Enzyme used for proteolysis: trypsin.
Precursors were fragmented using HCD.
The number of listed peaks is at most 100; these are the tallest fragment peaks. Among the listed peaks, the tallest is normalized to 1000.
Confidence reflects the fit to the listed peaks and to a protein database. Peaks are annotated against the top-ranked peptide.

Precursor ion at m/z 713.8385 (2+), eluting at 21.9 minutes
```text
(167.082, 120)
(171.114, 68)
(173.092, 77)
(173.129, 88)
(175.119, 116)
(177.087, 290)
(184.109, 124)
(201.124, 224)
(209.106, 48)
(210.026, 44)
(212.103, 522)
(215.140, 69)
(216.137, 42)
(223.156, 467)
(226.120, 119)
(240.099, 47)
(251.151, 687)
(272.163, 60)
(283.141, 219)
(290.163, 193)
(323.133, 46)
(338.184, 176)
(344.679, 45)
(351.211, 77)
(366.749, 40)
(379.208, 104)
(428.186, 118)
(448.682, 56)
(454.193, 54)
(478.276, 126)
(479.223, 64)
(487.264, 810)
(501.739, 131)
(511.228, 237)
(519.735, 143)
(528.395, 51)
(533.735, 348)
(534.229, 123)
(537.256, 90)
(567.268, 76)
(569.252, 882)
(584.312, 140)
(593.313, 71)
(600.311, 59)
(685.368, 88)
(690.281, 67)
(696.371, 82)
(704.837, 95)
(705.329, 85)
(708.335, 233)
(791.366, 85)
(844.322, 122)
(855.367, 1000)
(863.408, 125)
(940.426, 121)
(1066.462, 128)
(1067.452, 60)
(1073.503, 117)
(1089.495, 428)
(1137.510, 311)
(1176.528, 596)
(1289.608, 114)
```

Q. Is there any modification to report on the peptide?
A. Negative.

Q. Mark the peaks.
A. 175.12 [y1 +R]; 487.26 [y4 +PTN]; 863.41 [y7 +NFD]; 1089.50 [y9 +PE]; 1176.53 [y10 +S]; 1289.61 [y11 +L]; 251.15 [b2 +HL]; 338.18 [b3 +S]; 940.43 [b8]; 223.16 [a2]; 704.84 [precursor-H2O²⁺]; 705.33 [precursor-NH3²⁺]

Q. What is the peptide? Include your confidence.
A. HLSPENFDPTNR, secure

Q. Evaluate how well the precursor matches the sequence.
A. The theoretical m/z is 713.8391, which gives an error of -0.9 ppm.